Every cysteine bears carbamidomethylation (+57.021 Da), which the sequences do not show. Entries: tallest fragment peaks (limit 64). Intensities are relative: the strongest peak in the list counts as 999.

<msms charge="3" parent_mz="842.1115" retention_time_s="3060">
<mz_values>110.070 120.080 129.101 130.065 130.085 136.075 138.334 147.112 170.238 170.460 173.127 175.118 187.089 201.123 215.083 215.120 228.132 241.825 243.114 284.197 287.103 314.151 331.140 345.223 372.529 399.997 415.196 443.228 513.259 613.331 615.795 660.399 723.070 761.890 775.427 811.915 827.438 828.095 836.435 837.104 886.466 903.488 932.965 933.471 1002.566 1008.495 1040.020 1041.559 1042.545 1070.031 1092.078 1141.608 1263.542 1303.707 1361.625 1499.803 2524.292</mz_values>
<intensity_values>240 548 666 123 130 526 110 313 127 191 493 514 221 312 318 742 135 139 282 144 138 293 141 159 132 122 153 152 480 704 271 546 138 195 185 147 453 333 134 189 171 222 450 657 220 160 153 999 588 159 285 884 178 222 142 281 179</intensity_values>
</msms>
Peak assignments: nothing assigned
Top candidate: no reliable match
Neutral mass: 2523.313 Da

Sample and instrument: Sampled organism(s): Homo sapiens. Sample details: strain: A549; material: cell lysate immunoprecipitate; extract: anti-FLAG immunoprecipitation. Peptides were generated by digestion with trypsin. Mass spectrometer Orbitrap Exploris 480, fragmentation HCD.